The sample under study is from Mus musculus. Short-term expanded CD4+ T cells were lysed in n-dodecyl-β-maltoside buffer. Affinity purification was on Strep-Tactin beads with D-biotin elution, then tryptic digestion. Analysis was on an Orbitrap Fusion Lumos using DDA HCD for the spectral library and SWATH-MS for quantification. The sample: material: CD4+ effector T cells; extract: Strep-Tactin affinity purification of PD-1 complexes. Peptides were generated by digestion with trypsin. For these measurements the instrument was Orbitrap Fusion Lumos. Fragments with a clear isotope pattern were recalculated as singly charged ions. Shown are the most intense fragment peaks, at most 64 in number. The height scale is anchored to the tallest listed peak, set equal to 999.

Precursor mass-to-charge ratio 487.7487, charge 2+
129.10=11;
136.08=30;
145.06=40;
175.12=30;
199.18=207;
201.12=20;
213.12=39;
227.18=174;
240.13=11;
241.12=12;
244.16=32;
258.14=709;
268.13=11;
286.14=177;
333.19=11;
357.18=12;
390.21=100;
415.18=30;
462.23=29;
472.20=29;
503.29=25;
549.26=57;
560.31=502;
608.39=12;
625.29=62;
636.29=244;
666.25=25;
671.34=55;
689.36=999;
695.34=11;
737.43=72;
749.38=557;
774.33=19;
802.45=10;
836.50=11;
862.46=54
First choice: (+57.02)-DLEGLSQR (tentative, 60%) / D(+57.02)LEGLSQR (speculative, 30%)
Localization is not certain.
Taxon: Mus musculus; Observed mass: 973.483 Da
Annotated peaks (top candidate): 175.12 = y1+, 390.21 = y3+, 503.29 = y4+, 560.31 = y5+, 689.36 = y6+, 802.45 = y7+, 286.14 = b2+, 415.18 = b3+, 472.20 = b4+, 671.34 = y6-H2O+, 268.13 = b2-H2O+, 145.06 = a1+, 258.14 = a2+, 201.12 = LS internal